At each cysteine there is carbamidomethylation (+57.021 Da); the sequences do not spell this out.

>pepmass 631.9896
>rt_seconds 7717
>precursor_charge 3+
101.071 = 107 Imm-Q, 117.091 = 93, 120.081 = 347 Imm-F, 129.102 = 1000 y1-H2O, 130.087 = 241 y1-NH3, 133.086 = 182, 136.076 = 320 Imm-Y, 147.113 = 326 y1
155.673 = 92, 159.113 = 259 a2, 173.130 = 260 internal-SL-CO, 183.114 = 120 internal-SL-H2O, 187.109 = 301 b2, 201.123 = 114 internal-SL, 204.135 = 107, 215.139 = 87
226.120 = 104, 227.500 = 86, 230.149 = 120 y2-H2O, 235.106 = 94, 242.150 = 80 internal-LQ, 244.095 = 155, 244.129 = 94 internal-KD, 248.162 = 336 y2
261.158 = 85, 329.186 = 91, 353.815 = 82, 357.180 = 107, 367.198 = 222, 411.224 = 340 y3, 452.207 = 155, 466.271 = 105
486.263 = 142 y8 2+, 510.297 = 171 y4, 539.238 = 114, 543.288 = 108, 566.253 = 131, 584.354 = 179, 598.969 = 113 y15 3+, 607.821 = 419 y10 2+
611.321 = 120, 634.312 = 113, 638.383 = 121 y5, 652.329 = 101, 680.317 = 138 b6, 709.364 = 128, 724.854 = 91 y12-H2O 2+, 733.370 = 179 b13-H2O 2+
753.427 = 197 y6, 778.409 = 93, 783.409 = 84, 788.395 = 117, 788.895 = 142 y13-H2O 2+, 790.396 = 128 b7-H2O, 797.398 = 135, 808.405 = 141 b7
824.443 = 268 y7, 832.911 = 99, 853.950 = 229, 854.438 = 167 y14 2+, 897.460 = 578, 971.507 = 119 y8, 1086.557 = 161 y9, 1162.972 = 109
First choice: VSLQDIKDFADKVYTK and an aluminium ion in place of three protons (+23.958 Da), position not fixed by the fragments (confidence 90%)
Protein's organism: Saccharomyces cerevisiae

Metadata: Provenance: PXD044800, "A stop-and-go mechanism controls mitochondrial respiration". Material from Saccharomyces cerevisiae was analysed. Proteins were cut into peptides with trypsin. The peptides were measured on Orbitrap Exploris 480.